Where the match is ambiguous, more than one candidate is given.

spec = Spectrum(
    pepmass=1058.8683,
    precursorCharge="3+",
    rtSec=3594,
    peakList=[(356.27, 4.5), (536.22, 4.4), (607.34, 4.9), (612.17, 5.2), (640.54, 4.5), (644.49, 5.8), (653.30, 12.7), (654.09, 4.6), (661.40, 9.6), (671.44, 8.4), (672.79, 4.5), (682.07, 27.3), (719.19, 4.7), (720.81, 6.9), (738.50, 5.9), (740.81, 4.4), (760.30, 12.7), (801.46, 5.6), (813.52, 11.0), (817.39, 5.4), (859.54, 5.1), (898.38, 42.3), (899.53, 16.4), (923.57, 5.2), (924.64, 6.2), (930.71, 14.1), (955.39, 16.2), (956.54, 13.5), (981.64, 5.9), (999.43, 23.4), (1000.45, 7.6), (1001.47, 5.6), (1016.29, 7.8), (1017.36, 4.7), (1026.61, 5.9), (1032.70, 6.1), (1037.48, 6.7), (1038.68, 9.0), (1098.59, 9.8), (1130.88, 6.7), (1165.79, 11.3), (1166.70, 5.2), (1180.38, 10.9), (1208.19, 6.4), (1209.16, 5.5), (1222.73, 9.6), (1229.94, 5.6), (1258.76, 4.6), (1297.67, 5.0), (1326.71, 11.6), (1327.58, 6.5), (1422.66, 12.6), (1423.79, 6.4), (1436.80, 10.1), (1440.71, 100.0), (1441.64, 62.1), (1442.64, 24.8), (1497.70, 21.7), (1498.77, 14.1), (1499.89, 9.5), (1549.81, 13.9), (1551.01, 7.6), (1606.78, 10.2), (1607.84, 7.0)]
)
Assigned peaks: 536.22 (y(4)) | 607.34 (y(5) +A) | 801.46 (y(7) +GH) | 898.38 (y(8) +P) | 999.43 (y(9) +T) | 1098.59 (y(10) +V) | 1440.71 (y(13) +PNM) | 813.52 (y(14)^2 +K[Carbamidomethyl]) | 1208.19 (y(21)^2) | 661.40 (b(6)) | 760.30 (b(7) +V) | 923.57 (b(8) +Y) | 1165.79 (b(10) +LE) | 1222.73 (b(11) +G) | 1436.80 (b(13) +TL) | 719.19 (b(13)^2) | 1549.81 (b(14) +L) | 981.64 (y(9)-18) | 1422.66 (y(13)-18) | 899.53 (y(8) 13C) | 1000.45 (y(9) 13C) | 1166.70 (b(10) 13C) | 1423.79 (y(13)-18 13C) | 1441.64 (y(13) 13C) | 1551.01 (b(14) 13C)
Candidates, best first:
1. ALSDHHVYLEGTLLK[Carbamidomethyl]PNMVTPGHAC[Carbamidomethyl]TQK | 0.80
2. other | 0.20
Neutral mass: 3173.583 Da

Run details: Species of origin: Mus musculus. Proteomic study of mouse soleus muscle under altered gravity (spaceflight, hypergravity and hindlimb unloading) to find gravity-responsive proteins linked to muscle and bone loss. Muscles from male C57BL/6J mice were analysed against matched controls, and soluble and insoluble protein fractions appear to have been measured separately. Experimental condition: strain: C57BL/6J; material: soleus muscle; treatment: spaceflight. Digestion was done with trypsin. Instrument: LTQ Orbitrap Elite. Low-resolution MS/MS; allow 0.5 m/z on fragment masses.